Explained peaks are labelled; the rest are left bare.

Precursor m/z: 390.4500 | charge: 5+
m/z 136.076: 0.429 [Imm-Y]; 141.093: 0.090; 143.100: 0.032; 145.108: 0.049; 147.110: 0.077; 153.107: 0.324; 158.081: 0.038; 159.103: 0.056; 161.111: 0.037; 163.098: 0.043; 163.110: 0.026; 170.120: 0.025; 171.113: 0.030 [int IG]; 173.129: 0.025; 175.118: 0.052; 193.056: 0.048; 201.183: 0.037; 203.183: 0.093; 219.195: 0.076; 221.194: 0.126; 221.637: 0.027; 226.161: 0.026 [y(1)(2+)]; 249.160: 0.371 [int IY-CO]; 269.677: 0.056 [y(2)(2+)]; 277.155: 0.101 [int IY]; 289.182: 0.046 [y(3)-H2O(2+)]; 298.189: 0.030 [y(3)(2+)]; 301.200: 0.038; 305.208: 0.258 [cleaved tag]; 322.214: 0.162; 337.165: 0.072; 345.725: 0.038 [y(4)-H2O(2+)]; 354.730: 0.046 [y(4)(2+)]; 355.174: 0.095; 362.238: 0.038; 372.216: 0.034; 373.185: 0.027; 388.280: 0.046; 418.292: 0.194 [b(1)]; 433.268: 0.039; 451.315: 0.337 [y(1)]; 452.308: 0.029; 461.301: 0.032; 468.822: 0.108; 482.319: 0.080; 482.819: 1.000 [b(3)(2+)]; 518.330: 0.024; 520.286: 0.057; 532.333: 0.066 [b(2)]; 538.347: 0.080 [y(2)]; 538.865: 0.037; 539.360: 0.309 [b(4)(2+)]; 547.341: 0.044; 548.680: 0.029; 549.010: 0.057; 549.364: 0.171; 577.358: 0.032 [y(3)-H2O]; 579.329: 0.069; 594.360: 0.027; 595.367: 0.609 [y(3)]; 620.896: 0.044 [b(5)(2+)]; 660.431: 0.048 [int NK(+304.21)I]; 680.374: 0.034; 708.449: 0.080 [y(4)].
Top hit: (+304.21)-INK(+304.21)IYIGSK(+304.21) (prob. 0.99)
Molecular formula: C69[13C]21H154N21[15N]3O22; Calculated monoisotopic mass: 1947.2285 Da; Explained intensity: 62%; Bonds covered: 8 of 8; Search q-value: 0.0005; Protein match: 40S ribosomal protein S4 (PHATRDRAFT_17324, B7FNY3); Position in protein: 126-134; Species: Phaeodactylum tricornutum; Measured neutral mass: 1947.214 Da; Order not fixed by the main ion series: none

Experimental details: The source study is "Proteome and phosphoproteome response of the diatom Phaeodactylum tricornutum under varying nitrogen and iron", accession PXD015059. Species of origin: Phaeodactylum tricornutum. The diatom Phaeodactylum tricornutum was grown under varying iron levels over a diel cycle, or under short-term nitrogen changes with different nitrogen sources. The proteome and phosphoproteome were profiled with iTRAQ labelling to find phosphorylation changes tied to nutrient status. Recorded for this sample: material: cells. Cleaved with trypsin. The data come from LTQ Orbitrap Velos.